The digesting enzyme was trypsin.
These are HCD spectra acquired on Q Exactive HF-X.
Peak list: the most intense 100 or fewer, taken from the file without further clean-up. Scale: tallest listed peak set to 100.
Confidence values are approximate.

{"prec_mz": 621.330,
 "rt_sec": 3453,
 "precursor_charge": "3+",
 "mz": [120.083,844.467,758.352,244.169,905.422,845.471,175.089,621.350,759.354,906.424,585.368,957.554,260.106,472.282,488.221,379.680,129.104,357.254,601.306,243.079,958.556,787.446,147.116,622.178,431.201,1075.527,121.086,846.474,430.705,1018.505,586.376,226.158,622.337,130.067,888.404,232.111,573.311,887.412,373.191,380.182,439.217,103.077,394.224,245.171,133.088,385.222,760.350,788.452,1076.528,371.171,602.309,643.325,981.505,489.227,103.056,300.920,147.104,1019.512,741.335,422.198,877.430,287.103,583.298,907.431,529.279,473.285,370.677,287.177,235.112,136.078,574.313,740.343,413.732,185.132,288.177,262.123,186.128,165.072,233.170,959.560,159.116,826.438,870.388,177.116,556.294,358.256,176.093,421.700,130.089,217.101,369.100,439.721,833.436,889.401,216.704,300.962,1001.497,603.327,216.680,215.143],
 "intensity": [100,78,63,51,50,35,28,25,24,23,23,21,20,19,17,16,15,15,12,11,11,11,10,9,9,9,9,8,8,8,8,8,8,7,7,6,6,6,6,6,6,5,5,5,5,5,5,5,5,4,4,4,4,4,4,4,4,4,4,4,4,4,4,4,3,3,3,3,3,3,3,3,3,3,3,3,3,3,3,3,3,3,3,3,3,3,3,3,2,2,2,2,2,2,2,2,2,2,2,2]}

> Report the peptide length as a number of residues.
It contains 17 residues.

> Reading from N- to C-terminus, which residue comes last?
Lysine, K.

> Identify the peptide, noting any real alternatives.
1. KGTGQGNDFLGW[Oxidation]IDLPK: fairly confident, 90%

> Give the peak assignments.
147.116,y1
244.169,y2
357.254,y3
472.282,y4
585.368,y5
787.446,y6
394.224,y6^2+
844.467,y7
957.554,y8
186.128,b2
287.177,b3
529.279,b6
643.325,b7
758.352,b8
379.680,b8^2+
905.422,b9
1018.505,b10
1075.527,b11
129.104,y1-H2O
130.089,y1-NH3
226.158,y2-H2O
385.222,y6-H2O^2+
413.732,y7-H2O^2+
740.343,b8-H2O
370.677,b8-H2O^2+
371.171,b8-NH3^2+
887.412,b9-H2O
888.404,b9-NH3
877.430,a9
232.111,internal GW[Oxidation]-CO
260.106,internal GW[Oxidation]
287.103,internal GND
373.191,internal LGW[Oxidation]
431.201,internal W[Oxidation]ID
488.221,internal GW[Oxidation]ID
120.083,imm F
121.086,imm F 13C
245.171,y2 13C
358.256,y3 13C
380.182,b8^2+ 13C
473.285,y4 13C
489.227,internal GW[Oxidation]ID 13C
586.376,y5 13C
759.354,b8 13C
760.350,b8 13C2
788.452,y6 13C
845.471,y7 13C
846.474,y7 13C2
889.401,b9-NH3 13C
906.424,b9 13C
907.431,b9 13C2
958.556,y8 13C
959.560,y8 13C2
1019.512,b10 13C
1076.528,b11 13C